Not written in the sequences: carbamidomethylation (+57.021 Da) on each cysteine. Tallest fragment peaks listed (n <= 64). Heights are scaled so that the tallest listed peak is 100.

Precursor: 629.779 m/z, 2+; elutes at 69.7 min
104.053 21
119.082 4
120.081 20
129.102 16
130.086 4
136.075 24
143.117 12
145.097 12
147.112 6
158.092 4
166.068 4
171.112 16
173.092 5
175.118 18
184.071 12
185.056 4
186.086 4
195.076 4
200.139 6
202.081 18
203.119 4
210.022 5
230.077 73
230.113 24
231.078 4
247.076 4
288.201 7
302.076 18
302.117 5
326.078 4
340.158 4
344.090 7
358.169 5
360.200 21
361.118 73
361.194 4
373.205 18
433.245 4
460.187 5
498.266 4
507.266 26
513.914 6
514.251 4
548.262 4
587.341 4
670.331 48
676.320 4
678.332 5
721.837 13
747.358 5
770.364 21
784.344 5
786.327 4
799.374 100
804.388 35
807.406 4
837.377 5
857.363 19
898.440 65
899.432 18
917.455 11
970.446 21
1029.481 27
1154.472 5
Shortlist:
1. NDMVEYFGQR 99%
Formula: C54H79N15O18S; Calculated mass: 1257.5448 Da; Share of listed intensity explained: 58%; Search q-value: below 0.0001; From protein: 5-methyltetrahydropteroyltriglutamate--homocysteine methyltransferase (metE, A0A3S6QP31); Species: Liquorilactobacillus hordei; Stretches of unproven order: N1-D2, G8-Q9
Annotation:
immonium M	104.053
immonium F	120.081
immonium Y	136.075
y1-NH3	158.092
y1	175.118
internal GQ	186.086
a2	202.081
b2	230.077
b2+i	231.078
internal DM	247.076
b3-NH3	344.090
y3	360.200
b3	361.118
b4	460.187
y4	507.266
y5	670.331
y6	799.374
y7	898.440
y8	1029.481
Probably co-isolated: KDDTYYALLGAQDANTK (3+, m/z 629.64): y1 147.112, b6 786.327, y8 804.388, b7 857.363, b8 970.446

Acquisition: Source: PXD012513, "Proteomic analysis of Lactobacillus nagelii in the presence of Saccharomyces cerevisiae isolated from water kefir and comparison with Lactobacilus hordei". Experimental condition: organism: Liquorilactobacillus hordei; strain: TMW 1.1822; material: whole culture cells; treatment: none (single culture); time: 10 hour; medium: water kefir medium. The digestion used trypsin. The instrument in this experiment was Q Exactive HF; ions were fragmented by HCD.